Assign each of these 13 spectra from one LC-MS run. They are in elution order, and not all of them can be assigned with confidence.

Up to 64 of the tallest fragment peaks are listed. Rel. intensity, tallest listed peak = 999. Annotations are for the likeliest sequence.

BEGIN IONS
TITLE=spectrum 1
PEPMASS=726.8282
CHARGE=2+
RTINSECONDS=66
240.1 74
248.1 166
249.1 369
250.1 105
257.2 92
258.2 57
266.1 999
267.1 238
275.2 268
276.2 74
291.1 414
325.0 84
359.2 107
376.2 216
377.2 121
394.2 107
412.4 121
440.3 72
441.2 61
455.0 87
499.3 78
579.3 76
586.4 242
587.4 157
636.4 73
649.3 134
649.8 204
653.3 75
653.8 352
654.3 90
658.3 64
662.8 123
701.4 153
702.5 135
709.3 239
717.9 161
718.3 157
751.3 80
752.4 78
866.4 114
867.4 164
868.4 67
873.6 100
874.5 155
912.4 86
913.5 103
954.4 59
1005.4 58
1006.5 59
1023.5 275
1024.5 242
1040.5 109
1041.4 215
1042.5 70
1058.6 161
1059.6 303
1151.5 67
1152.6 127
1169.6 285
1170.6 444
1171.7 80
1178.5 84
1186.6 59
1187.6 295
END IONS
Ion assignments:
275.2	y2
412.4	y3
499.3	y4
586.4	y5
701.4	y6
873.6	y8
1059.6	y10
1187.6	y11
658.3	y12^2
266.1	b2
394.2	b3
867.4	b8
954.4	b9
1041.4	b10
1178.5	b11
653.8	b12^2
257.2	y2-H2O
1169.6	y11-H2O
248.1	b2-H2O
249.1	b2-NH3
376.2	b3-H2O
1023.5	b10-H2O
717.9	p-H2O^2
868.4	b8 isotope
Candidate sequences:
1. HQQGQ[Deamidated]GDDSSHKK (confidence 0.20)
2. HQQ[Deamidated]GQGDDSSHKK (confidence 0.10)
The peaks do not settle the modification site.

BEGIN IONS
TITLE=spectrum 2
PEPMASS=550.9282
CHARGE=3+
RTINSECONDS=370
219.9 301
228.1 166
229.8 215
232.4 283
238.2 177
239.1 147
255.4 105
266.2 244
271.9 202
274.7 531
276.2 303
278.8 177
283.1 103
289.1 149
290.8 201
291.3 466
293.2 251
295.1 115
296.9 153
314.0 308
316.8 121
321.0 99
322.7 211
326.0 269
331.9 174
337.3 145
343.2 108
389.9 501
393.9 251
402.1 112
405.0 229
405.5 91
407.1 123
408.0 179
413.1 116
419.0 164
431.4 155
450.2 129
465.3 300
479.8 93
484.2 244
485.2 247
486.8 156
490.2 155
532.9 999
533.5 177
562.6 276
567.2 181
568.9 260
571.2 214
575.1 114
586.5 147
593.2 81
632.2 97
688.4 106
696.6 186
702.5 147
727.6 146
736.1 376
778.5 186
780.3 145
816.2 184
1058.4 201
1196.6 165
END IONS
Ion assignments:
586.5	y5
816.2	y7
1058.4	y10
337.3	b2
465.3	b3
593.2	b4
326.0	b5^2
778.5	b6
389.9	b6^2
533.5	b9^2
632.2	b5-H2O
Candidate sequences:
1. [Carbamyl]-RHQQGQGDDSSHKK (confidence 0.85)
Modified residues: carbamylation on the N-terminus; Explained intensity: 17%; Bonds covered: 7 of 13; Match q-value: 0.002; Taxon: Homo sapiens

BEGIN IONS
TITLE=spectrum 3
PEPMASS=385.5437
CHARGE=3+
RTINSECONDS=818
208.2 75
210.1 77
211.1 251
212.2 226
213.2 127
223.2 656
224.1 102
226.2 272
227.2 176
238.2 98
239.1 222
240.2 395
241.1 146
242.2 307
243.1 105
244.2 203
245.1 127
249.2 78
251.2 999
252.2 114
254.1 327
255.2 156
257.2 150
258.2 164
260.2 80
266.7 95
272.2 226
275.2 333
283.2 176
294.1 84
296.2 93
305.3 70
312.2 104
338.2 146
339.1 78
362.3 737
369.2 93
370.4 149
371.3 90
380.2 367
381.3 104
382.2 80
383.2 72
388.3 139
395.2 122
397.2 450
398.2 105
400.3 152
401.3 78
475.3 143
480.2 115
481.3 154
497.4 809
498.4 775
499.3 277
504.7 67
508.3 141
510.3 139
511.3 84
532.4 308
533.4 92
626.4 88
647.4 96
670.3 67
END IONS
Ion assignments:
275.2	y2
475.3	y4
532.4	y5
266.7	y5^2
647.4	y6
251.2	b2
380.2	b3
508.3	b4
312.2	b5^2
504.7	b9^2
223.2	a2
388.3	y3 or y7^2
381.3	b3 isotope
533.4	y5 isotope
Candidate sequences:
1. HLEQN[Deamidated]GSLKK (confidence 0.98)
Modified residues: deamidation on N5; Explained intensity: 28%; Bonds covered: 7 of 9; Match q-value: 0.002; Taxon: Homo sapiens

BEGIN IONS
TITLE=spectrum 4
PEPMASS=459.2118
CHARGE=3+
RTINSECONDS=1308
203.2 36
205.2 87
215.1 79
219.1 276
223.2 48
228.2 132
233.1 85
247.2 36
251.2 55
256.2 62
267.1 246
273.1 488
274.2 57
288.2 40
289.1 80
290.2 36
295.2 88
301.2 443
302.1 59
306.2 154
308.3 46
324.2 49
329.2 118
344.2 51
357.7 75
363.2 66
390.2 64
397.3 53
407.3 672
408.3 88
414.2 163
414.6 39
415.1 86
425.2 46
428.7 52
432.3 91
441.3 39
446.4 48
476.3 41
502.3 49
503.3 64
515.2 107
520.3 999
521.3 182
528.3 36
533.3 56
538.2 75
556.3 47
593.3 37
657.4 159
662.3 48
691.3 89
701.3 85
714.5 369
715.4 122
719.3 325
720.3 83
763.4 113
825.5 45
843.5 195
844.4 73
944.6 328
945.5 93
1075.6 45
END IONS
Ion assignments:
306.2	y2
407.3	y3
520.3	y4
657.4	y5
329.2	y5^2
714.5	y6
843.5	y7
944.6	y8
1075.6	y9
538.2	y9^2
301.2	b2
432.3	b3
533.3	b4
267.1	b4^2
662.3	b5
719.3	b6
428.7	b7^2
288.2	y2-H2O
289.1	y2-NH3
390.2	y3-NH3
502.3	y4-H2O
825.5	y7-H2O
414.2	b3-H2O
515.2	b4-H2O
476.3	b8-H2O^2
273.1	a2
408.3	y3 isotope
521.3	y4 isotope
715.4	y6 isotope
720.3	b6 isotope
844.4	y7 isotope
945.5	y8 isotope
Candidate sequences:
1. HYMTEGHLTMR (confidence 0.99)
Modified residues: none; Explained intensity: 73%; Bonds covered: 8 of 10; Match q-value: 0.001; Taxon: Homo sapiens; Cleavage: one end was not made by the enzyme

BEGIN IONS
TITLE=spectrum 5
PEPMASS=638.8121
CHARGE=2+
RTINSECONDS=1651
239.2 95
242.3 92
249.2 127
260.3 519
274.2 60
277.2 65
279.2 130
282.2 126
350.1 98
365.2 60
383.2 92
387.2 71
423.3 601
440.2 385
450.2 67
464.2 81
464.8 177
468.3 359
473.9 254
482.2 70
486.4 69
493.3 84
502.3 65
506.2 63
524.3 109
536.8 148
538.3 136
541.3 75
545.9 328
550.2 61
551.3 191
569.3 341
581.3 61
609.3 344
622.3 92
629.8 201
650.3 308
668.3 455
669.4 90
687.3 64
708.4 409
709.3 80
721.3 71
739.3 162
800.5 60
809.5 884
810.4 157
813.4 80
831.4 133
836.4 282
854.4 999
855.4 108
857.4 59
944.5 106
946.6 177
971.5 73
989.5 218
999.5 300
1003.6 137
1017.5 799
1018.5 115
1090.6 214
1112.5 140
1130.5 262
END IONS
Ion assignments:
260.3	y2
423.3	y3
538.3	y4
609.3	y5
708.4	y6
809.5	y7
946.6	y8
473.9	y8^2
1003.6	y9
502.3	y9^2
1090.6	y10
545.9	y10^2
274.2	b3
468.3	b5
569.3	b6
668.3	b7
739.3	b8
854.4	b9
1017.5	b10
1130.5	b11
242.3	y2-H2O
450.2	b5-H2O
551.3	b6-H2O
650.3	b7-H2O
721.3	b8-H2O
836.4	b9-H2O
999.5	b10-H2O
1112.5	b11-H2O
440.2	a5
541.3	a6
989.5	a10
629.8	p-H2O^2
669.4	b7 isotope
709.3	y6 isotope
810.4	y7 isotope
855.4	b9 isotope
1018.5	b10 isotope
Candidate sequences:
1. GESGHTVADYLK (confidence 0.99)
Modified residues: none; Explained intensity: 81%; Bonds covered: 10 of 11; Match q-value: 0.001; Taxon: Homo sapiens; Cleavage: one end was not made by the enzyme

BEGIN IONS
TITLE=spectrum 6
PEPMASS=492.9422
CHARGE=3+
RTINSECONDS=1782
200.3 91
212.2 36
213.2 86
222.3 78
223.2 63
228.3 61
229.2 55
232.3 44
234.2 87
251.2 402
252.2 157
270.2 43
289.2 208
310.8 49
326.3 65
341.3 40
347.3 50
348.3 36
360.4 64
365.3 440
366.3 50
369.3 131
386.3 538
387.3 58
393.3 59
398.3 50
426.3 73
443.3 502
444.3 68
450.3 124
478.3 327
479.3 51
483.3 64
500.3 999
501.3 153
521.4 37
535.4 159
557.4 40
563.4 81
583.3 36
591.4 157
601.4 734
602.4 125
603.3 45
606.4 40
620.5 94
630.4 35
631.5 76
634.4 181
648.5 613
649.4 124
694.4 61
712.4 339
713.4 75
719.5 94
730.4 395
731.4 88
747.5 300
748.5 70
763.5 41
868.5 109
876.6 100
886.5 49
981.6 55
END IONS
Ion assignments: none
Candidate sequences: not identified

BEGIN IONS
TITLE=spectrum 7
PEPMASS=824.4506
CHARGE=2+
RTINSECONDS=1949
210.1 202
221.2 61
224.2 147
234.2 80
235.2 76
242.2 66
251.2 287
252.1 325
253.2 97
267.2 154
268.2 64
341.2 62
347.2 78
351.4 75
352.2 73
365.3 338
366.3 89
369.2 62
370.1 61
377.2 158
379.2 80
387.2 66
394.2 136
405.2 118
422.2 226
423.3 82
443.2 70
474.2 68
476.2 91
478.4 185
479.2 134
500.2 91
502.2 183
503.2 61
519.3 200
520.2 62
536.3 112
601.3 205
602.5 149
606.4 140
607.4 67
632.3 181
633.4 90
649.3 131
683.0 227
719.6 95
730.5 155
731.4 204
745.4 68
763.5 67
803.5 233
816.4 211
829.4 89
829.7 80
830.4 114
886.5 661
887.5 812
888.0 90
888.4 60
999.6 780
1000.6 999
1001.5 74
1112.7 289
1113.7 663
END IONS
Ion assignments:
443.2	y5
500.2	y6
601.3	y7
829.4	y9
886.5	y10
999.6	y11
1112.7	y12
422.2	b3
536.3	b4
649.3	b5
369.2	y4-NH3
267.2	b2-H2O
405.2	b3-NH3
519.3	b4-NH3
745.4	b6-NH3
394.2	a3
423.3	b3 isotope
520.2	b4-NH3 isotope
Candidate sequences:
1. [Carbamyl]-KLHNILGVETGGPGGR (confidence 0.55)

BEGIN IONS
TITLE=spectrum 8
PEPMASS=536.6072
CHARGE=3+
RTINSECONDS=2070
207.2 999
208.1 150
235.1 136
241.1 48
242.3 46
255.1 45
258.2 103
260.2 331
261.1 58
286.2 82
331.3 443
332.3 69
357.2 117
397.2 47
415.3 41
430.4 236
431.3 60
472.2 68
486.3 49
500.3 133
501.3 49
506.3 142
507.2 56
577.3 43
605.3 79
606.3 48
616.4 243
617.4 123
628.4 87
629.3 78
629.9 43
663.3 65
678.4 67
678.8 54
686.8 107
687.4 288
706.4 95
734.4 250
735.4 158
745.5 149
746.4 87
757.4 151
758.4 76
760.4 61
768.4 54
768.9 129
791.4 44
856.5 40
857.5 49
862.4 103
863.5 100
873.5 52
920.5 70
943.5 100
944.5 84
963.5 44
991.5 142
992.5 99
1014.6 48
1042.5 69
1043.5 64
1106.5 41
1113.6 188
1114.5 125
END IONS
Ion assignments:
260.2	y2
331.3	y3
430.4	y4
616.4	y5
745.5	y6
629.9	y10^2
687.4	y11^2
768.9	y12^2
235.1	b2
506.3	b4
605.3	b5
734.4	b6
856.5	y7-H2O
857.5	y7-NH3
678.4	y11-H2O^2
207.2	a2
577.3	a5
431.3	y4 isotope
507.2	b4 isotope
617.4	y5 isotope
746.4	y6 isotope
Candidate sequences:
1. AYDRVEQ[Deamidated]EWVAIK (confidence 0.50)
2. AYDRVEQEWVAIK with an M+1 precursor (confidence 0.25)
Either deamidation, or the instrument picked a heavier isotope.

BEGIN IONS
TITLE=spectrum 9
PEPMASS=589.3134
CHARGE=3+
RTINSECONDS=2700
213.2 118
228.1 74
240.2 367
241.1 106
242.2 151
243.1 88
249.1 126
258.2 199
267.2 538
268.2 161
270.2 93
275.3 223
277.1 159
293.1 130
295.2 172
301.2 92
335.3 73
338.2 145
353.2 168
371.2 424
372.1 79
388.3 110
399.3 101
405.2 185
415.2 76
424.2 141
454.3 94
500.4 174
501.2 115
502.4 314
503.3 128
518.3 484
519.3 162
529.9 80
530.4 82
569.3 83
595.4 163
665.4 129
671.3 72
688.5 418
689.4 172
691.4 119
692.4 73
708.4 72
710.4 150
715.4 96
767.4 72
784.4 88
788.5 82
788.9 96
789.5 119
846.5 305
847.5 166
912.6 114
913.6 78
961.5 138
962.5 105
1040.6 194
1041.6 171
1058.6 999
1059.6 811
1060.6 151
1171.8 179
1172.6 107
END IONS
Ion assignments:
275.3	y2
388.3	y3
502.4	y4
688.5	y5
789.5	y6
846.5	y7
961.5	y8
1058.6	y9
529.9	y9^2
1171.8	y10
338.2	b2
595.4	b4
708.4	b5
671.3	y5-NH3
691.4	b5-NH3
788.5	y13^2 or b6-NH3
503.3	y4 isotope
689.4	y5 isotope
847.5	y7 isotope
962.5	y8 isotope
1059.6	y9 isotope
1172.6	y10 isotope
Candidate sequences:
1. [Carbamyl]-FFEKLPDGTWNLKK (confidence 0.85)
Modified residues: carbamylation on the N-terminus; Explained intensity: 44%; Bonds covered: 10 of 13; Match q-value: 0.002; Taxon: Homo sapiens

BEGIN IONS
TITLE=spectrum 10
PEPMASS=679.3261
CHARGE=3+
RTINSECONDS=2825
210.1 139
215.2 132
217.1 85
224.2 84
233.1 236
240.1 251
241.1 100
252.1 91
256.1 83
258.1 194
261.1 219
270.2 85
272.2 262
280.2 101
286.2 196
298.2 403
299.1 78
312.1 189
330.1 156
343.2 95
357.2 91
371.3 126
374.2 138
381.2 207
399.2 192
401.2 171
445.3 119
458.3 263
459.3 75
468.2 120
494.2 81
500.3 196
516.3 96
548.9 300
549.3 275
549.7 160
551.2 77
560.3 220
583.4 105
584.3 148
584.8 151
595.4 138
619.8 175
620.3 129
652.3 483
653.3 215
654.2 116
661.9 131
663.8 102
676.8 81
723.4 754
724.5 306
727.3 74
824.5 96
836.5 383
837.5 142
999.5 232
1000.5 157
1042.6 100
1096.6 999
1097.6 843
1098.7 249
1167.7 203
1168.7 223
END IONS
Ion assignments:
272.2	y2
458.3	y3
595.4	y4
298.2	y4^2
652.3	y5
723.4	y6
836.5	y7
999.5	y8
500.3	y8^2
1096.6	y9
548.9	y9^2
1167.7	y10
619.8	y11^2
676.8	y12^2
727.3	y13^2
258.1	b3-H3PO4
371.3	b4-H3PO4
584.3	y10^2 or b5
459.3	y3 isotope
653.3	y5 isotope
724.5	y6 isotope
837.5	y7 isotope
1000.5	y8 isotope
1097.6	y9 isotope
Candidate sequences:
1. TS[Phospho]SLDTLAAPYLAGHWPR (confidence 0.40)
2. TSS[Phospho]LDTLAAPYLAGHWPR (confidence 0.40)
3. TSSLDT[Phospho]LAAPYLAGHWPR (confidence 0.15)
The peaks do not settle the modification site.
Taxon: Homo sapiens

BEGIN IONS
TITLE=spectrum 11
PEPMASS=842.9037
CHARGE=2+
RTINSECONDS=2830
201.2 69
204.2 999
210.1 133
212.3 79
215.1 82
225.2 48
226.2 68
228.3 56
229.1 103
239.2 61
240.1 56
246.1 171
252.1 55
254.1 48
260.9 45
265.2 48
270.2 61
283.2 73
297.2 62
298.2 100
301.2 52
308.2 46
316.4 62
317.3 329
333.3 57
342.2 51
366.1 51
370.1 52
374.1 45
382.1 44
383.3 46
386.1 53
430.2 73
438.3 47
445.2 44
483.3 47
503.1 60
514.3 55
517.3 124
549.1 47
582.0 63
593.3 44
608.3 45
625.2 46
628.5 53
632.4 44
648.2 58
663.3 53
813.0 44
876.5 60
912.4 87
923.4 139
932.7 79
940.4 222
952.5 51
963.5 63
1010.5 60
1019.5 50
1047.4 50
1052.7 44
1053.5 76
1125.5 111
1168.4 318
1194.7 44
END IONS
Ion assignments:
204.2	y2
317.3	y3
430.2	y4
517.3	y5
632.4	y6
246.1	b1
648.2	b4
940.4	b6
1053.5	b7
1168.4	b8
1019.5	y9-H2O
923.4	b6-NH3
912.4	a6
Candidate sequences:
1. [Carbamyl]-W[Oxidation]MDRYEIDSLIGK (confidence 0.85)
2. [Carbamyl]-WM[Oxidation]DRYEIDSLIGK (confidence 0.05)
The peaks do not settle the modification site.
Modified residues: carbamylation on the N-terminus and oxidation on W1; Explained intensity: 47%; Bonds covered: 8 of 12; Taxon: Homo sapiens

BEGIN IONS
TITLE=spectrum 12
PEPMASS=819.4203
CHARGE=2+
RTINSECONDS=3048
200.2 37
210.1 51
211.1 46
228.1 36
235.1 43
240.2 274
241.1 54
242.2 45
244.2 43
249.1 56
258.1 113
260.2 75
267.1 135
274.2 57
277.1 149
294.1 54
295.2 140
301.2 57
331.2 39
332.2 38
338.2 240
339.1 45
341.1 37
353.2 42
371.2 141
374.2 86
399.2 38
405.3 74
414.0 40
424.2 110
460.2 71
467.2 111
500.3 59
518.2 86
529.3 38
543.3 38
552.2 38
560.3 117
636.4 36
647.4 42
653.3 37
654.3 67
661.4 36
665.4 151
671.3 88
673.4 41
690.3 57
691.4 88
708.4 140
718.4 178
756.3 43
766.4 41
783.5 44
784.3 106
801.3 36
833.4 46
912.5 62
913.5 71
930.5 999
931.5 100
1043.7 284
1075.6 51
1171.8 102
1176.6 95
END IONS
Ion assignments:
260.2	y2
374.2	y3
560.3	y4
661.4	y5
718.4	y6
833.4	y7
930.5	y8
1043.7	y9
1171.8	y10
338.2	b2
467.2	b3
708.4	b5
543.3	y4-NH3
912.5	y8-H2O
913.5	y8-NH3
690.3	b5-H2O
691.4	b5-NH3
931.5	y8 isotope
Candidate sequences:
1. [Carbamyl]-FFEKLPDGTWNLK (confidence 0.85)
Modified residues: carbamylation on the N-terminus; Explained intensity: 47%; Bonds covered: 10 of 12; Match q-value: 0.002; Taxon: Homo sapiens

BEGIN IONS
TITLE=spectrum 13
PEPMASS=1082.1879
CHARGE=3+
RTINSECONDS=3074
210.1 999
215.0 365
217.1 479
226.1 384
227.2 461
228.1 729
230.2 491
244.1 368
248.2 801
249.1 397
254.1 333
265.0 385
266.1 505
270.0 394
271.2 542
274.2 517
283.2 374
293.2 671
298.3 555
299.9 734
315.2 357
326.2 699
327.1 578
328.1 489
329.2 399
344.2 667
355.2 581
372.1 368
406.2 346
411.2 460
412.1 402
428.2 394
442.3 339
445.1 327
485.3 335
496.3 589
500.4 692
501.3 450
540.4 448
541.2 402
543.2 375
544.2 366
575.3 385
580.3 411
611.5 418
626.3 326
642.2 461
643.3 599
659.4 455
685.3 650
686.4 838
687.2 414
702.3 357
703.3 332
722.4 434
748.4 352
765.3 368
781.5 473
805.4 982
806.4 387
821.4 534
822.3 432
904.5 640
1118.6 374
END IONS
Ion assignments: none
Candidate sequences: no confident match

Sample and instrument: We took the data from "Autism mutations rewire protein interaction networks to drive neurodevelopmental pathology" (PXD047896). Sample: Homo sapiens. Sample details: method: Orbitrap Fusion Lumos, label-free. Peptides were generated by digestion with trypsin. Fragment ions were generated by HCD. Fragments were measured at unit resolution, so match them within 0.5 m/z.